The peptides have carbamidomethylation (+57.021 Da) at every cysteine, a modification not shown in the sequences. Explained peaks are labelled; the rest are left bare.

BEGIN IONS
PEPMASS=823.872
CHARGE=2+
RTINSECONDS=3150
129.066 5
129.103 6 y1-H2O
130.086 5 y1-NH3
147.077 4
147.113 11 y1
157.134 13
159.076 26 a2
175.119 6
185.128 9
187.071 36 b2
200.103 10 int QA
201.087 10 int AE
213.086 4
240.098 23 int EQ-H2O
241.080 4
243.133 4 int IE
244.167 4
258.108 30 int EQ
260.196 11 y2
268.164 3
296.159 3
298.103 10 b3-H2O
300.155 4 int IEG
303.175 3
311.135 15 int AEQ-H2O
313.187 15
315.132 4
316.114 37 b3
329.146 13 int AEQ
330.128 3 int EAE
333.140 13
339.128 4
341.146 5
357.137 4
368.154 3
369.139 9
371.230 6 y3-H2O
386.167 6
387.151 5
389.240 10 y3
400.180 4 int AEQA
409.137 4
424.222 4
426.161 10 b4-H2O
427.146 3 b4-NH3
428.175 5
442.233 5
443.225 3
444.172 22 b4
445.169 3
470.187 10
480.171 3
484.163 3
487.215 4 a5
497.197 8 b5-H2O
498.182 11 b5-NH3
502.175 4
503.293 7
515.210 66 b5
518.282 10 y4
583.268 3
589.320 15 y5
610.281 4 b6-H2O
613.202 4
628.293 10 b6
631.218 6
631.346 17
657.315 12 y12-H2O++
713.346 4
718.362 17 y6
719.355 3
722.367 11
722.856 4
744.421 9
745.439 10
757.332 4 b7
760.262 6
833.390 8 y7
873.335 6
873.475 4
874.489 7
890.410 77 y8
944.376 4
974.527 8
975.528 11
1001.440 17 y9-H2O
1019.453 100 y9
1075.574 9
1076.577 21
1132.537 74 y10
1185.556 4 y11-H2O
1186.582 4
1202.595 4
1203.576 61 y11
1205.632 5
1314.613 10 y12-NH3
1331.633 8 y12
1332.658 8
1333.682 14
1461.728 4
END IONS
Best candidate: DAEQAIEGDEAEELK
Chance of being right: 99%
Runners-up: n/a
Mods: none; Formula: C67H107N17O31; Explained intensity: 69%; Bond coverage: 13 of 14; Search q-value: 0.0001; Observed mass: 1645.729 Da; Residues whose order the peaks leave open: D1-A2
Probable second peptide in the scan: AIQEQTTELGASIQR (2+), giving 175.119 is y1; 185.128 is b2; 303.175 is y2; 313.187 is b3; 442.233 is b4; 503.293 is y4; 873.475 is y8; 974.527 is y9; 1075.574 is y10

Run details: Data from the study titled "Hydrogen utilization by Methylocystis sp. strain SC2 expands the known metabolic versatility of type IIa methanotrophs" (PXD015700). Taxon: Methylocystis hydrogenophila. Sample conditions: strain: SC2; material: cells. Protease used: trypsin. Source instrument: Q Exactive.